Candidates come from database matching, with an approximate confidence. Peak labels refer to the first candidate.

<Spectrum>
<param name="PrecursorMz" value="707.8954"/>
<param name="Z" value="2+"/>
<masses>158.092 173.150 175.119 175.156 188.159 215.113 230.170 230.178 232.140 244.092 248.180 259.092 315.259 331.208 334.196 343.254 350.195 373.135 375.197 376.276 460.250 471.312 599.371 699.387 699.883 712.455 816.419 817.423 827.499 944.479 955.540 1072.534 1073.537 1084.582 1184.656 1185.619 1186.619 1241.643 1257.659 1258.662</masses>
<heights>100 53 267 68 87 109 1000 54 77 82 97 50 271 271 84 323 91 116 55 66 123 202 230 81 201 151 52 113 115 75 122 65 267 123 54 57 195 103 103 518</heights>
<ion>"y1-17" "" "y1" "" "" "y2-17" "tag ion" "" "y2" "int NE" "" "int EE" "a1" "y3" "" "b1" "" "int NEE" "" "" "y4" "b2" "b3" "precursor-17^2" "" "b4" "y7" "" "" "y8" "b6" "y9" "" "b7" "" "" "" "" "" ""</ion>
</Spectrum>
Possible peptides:
1. (tmt)-IQQLNEEVGR	confident, 99%
Chemical formula: C57[13C]4H104N17[15N]O20
Theoretical neutral mass: 1413.7779 Da
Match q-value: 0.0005
Species: Mus musculus
Observed mass: 1413.776 Da
Stretches of unproven order: N5-E6

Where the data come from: The sample material stems from Mus musculus. Recorded for this sample: strain: C57BL/6J; genotype: wild type. The enzyme used for digestion was trypsin. Mass spectrometer used: Orbitrap Fusion Lumos.